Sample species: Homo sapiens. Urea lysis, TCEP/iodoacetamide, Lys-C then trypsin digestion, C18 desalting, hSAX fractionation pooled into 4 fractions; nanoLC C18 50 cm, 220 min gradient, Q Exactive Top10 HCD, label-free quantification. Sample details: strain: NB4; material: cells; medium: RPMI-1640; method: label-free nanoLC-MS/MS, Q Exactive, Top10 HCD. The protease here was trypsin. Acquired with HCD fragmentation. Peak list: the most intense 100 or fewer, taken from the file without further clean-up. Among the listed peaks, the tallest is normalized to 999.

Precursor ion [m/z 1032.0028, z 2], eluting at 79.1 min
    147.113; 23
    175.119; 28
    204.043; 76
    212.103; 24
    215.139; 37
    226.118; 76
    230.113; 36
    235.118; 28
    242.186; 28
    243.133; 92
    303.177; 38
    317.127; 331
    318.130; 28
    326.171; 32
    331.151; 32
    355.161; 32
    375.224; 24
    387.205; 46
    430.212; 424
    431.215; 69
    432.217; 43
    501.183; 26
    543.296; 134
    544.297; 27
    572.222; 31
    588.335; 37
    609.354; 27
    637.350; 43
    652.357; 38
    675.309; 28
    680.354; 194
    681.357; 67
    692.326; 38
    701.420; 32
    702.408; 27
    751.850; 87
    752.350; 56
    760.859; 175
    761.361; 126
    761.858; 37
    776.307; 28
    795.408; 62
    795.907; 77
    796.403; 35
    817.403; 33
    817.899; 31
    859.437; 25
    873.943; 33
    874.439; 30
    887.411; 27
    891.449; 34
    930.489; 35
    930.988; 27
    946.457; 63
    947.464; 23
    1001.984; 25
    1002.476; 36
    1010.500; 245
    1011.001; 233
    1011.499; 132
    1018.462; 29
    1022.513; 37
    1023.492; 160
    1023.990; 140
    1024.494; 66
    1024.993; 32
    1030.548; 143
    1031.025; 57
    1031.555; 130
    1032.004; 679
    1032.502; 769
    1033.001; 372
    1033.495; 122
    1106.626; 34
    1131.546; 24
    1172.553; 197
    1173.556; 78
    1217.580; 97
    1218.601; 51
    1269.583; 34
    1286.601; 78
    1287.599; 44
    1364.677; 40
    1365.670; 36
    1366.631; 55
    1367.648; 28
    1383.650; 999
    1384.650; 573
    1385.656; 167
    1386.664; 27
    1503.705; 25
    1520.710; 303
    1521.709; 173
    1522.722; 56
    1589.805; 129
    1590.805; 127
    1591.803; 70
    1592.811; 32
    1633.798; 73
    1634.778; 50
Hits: {"[Carbamyl]-C[Carbamidomethyl]LLIHPNPESALNEEAGR": 0.99}
PTMs: carbamylation on the N-terminus and carbamidomethylation on C1
Elemental formula: C86H139N27O30S
Error: +0.4 ppm
Matched intensity: 73%
Bond coverage: 11 of 17
Observed mass: 2061.991 Da
Residues the ladder does not order: P8-E9, S10-L12, N13-E15, A16-G17
Annotated peaks: y13 (1383.65), precursor++ M+1 (1032.50), precursor++ (1032.00), y13 M+1 (1384.65), b3 (430.21), precursor++ M+2 (1033.00), b2 (317.13), y14 (1520.71), y11 (1172.55), b5 (680.35), y14++ (760.86), y14 M+1 (1521.71), y13 M+2 (1385.66), precursor-NH3++ (1023.49), precursor-NH3++ M+1 (1023.99), b4 (543.30), y14++ M+1 (761.36), precursor++ M+3 (1033.50), y14-H2O++ (751.85), y12 (1286.60), y11 M+1 (1173.56), b1 (204.04), y15 (1633.80), b3 M+1 (431.22), b5 M+1 (681.36), precursor-NH3++ M+2 (1024.49), y9 (946.46), y14-H2O++ M+1 (752.35), y14 M+2 (1522.72), y13-NH3 (1366.63), y12 M+1 (1287.60), b3 M+2 (432.22), y13++ (692.33), y3 (303.18), a5 (652.36), y14++ M+2 (761.86), y17++ (930.49), y12-NH3 (1269.58), b7 (891.45), y15++ (817.40), y16++ (873.94), precursor-NH3++ M+3 (1024.99), y15++ M+1 (817.90), y16++ M+1 (874.44), y6 (675.31), y1 (175.12), internal HP (235.12), b2 M+1 (318.13), b4 M+1 (544.30), y17++ M+1 (930.99), y13 M+3 (1386.66), internal PN (212.10), y9 M+1 (947.46)